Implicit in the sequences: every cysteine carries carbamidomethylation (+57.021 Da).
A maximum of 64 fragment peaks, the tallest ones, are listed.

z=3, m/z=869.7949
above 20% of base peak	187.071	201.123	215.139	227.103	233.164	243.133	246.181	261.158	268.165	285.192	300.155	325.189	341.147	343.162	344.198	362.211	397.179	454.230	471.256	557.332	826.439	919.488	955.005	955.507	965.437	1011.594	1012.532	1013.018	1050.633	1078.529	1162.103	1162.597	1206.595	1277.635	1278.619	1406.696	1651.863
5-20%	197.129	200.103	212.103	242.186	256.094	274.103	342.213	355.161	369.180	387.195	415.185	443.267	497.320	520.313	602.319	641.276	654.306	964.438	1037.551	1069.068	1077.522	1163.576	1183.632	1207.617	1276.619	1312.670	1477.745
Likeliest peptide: (+43.01)-LKGEIDASVPELEGDLRGPQVDVK
P(correct): 0.85
Chemical formula: C112H187N31O40
Calculated monoisotopic mass: 2606.3552 Da
Precursor error: +3.0 ppm
Share of listed intensity explained: 55%
Bonds covered: 10 of 23
Organism: Homo sapiens
Order not shown by the fragments: L1-K2, I5-D6, S8-V9, P10-L12, G14-D15, L16-D22, V23-K24
Annotation:
- 187.071: int(GE)
- 197.129: int(VP)
- 215.139: int(EI-CO)
- 227.103: int(PE)
- 243.133: int(EI)
- 246.181: y2
- 256.094: int(DAS-H2O)
- 268.165: b2-NH3
- 274.103: int(DAS)
- 285.192: b2
- 300.155: int(GEI)
- 325.189: b3-NH3
- 342.213: b3
- 343.162: int(QVD)
- 415.185: int(GEID)
- 454.230: b4-NH3
- 471.256: b4
- 641.276: int(PELEGD)
- 826.439: y15++
- 919.488: y17++
- 955.005: y18++
- 955.507: y18++ isotope
- 1011.594: y9
- 1069.068: y20++
- 1162.103: y22++
- 1162.597: y22++ isotope
- 1183.632: y11
- 1312.670: y12
- 1651.863: y15

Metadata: The sample was taken from Homo sapiens. The proteins underwent trypsin digestion. For these spectra the fragmentation method was HCD.